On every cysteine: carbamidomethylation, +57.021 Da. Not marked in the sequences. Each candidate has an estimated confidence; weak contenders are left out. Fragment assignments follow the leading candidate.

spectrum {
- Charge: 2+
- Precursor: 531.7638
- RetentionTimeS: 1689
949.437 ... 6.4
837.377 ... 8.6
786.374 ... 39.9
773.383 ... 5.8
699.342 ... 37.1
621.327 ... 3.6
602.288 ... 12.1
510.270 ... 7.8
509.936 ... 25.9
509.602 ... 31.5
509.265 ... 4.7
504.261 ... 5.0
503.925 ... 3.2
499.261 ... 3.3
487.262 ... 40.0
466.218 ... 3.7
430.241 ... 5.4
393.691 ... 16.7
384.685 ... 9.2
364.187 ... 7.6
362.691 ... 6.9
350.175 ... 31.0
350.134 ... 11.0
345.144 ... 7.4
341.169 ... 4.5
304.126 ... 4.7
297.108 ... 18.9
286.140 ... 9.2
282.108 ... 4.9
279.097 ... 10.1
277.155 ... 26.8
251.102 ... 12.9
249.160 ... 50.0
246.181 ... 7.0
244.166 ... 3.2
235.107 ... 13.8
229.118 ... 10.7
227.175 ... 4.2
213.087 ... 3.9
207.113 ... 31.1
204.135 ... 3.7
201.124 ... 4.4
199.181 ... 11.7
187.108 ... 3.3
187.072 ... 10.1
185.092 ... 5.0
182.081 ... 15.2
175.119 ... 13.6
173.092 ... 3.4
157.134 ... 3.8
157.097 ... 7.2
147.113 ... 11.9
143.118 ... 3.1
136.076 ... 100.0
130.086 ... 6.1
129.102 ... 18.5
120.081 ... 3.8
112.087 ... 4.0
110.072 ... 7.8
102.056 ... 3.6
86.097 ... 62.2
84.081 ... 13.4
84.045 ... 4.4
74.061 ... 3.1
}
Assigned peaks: [(136.076, "imm. Y"), (86.097, "imm. L/I"), (249.160, "a2"), (487.262, "y5"), (786.374, "y8"), (699.342, "y7"), (350.175, "y7 2+"), (277.155, "b2"), (393.691, "y8 2+"), (175.119, "y1"), (251.102, "YS internal"), (602.288, "y6"), (384.685, "y8-H2O 2+"), (364.187, "b3"), (157.097, "SP-CO internal"), (949.437, "y9"), (430.241, "y4"), (185.092, "SP internal"), (341.169, "y7-H2O 2+"), (112.087, "imm. R-NH3"), (213.087, "PD internal"), (466.218, "y9-H2O 2+"), (74.061, "imm. T")]
Match: LYSPDGPTGR [99%]
Modifications: none
Error: -1.1 ppm
Intensity explained: 58%
Cleavages seen: 7 of 9
Precursor neutral mass: 1061.513 Da
Residues the ladder does not order: P7-G9

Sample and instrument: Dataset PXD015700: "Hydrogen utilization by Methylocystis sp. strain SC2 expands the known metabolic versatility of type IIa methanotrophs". The sample originates from Methylocystis hydrogenophila. Sample conditions: strain: SC2; material: cells. Digestion enzyme: trypsin. Acquisition instrument: Q Exactive.